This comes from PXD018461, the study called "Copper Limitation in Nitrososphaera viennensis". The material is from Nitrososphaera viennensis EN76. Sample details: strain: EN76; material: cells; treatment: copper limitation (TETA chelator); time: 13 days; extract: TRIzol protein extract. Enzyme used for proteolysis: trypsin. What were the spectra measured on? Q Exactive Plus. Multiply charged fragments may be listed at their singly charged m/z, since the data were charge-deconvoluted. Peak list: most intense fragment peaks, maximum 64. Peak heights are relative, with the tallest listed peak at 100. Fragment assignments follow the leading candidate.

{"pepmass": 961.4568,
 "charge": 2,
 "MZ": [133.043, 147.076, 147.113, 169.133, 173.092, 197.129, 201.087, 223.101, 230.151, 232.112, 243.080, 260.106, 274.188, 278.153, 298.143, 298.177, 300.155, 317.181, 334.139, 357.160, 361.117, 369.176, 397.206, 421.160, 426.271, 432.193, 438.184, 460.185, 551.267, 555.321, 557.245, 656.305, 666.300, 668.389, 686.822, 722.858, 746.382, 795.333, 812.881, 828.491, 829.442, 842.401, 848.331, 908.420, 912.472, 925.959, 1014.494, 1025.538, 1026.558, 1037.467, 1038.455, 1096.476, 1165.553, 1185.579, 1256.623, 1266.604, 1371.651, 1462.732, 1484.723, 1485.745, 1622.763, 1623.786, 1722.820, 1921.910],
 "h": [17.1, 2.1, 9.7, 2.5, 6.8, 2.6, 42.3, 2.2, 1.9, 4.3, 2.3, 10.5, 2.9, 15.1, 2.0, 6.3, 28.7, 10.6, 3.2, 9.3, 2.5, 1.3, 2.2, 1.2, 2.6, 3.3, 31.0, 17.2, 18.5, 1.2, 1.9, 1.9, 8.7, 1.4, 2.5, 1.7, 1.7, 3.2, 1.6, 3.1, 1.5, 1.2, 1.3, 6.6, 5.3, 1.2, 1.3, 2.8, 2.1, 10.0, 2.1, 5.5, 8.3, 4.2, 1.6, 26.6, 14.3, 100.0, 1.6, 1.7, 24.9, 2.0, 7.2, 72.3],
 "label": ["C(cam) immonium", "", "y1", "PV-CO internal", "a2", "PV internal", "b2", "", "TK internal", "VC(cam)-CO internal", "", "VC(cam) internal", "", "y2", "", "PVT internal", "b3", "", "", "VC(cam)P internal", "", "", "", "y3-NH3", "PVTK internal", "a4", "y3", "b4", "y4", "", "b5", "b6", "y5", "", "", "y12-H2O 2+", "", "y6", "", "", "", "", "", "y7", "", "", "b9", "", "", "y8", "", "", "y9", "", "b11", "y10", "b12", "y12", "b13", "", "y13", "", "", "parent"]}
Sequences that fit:
1) AEVC(cam)PVTKELEDIC(cam)MK - very strong
Modifications: carbamidomethylation on C4 and carbamidomethylation on C14 | Share of listed intensity explained: 86% | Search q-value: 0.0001 | Observed mass: 1920.899 Da